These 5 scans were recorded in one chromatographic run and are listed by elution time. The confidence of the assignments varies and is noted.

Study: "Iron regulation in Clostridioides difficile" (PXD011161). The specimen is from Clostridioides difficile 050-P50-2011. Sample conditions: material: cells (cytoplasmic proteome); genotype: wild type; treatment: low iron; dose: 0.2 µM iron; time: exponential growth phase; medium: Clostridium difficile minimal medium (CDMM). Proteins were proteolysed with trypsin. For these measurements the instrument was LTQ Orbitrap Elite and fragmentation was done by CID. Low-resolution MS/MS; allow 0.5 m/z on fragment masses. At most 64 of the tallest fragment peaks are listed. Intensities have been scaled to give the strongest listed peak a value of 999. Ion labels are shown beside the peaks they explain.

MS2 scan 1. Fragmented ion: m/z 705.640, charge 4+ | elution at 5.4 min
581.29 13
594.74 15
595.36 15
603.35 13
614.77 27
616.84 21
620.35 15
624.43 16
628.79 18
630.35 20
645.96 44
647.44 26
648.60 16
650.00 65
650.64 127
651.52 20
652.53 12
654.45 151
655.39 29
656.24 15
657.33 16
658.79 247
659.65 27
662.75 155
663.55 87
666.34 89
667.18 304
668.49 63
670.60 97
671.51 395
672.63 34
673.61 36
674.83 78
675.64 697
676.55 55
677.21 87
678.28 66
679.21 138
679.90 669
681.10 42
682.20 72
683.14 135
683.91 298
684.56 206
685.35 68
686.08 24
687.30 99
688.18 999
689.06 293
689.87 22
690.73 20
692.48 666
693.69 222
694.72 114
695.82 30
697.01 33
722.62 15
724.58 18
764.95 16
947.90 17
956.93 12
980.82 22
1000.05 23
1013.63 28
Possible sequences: no peptide assigned

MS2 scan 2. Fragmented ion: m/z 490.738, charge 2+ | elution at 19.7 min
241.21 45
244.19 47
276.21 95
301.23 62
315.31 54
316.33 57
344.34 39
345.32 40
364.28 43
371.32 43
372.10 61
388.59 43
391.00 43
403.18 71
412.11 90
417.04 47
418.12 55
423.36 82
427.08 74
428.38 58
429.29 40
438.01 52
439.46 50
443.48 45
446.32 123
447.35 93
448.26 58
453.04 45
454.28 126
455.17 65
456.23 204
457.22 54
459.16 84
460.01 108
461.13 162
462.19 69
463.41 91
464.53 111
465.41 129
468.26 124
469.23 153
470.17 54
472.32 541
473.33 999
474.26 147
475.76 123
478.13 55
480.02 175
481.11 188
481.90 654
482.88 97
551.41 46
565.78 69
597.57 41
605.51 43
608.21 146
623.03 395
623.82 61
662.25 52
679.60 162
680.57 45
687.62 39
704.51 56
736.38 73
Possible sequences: unassigned

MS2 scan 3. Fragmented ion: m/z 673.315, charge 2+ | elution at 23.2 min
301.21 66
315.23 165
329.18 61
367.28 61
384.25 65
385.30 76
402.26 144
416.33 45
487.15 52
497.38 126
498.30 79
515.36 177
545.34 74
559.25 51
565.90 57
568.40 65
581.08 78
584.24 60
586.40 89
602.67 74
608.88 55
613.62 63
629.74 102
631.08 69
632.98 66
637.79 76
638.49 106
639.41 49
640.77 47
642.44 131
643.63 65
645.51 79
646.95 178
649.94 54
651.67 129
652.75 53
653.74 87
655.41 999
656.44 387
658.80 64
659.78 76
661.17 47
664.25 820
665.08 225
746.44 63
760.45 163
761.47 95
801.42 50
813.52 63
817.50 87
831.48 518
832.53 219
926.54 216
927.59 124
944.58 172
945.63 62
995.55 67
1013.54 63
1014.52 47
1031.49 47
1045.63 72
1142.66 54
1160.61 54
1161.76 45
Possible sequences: no confident match

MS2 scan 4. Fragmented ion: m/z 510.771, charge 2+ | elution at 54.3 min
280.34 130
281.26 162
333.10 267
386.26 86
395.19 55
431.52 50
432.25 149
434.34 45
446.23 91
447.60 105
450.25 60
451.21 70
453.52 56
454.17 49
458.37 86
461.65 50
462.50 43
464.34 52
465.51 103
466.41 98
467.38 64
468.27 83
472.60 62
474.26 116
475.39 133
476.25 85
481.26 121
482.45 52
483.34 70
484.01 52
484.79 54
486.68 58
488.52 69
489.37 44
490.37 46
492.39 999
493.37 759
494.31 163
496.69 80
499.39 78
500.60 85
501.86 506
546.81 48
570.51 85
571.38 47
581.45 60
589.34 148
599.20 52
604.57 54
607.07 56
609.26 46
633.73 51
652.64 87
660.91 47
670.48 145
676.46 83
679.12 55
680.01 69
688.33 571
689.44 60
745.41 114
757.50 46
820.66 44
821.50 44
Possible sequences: no confident match

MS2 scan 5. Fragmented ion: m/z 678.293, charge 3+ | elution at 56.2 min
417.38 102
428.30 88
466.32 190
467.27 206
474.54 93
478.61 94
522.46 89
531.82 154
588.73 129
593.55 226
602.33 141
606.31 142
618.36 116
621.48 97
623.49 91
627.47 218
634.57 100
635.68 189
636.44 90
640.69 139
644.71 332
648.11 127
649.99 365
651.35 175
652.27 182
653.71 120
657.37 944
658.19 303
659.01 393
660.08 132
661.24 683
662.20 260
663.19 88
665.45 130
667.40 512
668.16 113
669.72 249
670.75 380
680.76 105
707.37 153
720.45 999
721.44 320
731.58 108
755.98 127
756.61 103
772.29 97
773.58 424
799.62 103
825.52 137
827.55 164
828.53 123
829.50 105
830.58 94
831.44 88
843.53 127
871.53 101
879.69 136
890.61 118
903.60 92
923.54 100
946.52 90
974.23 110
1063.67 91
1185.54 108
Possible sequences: unknown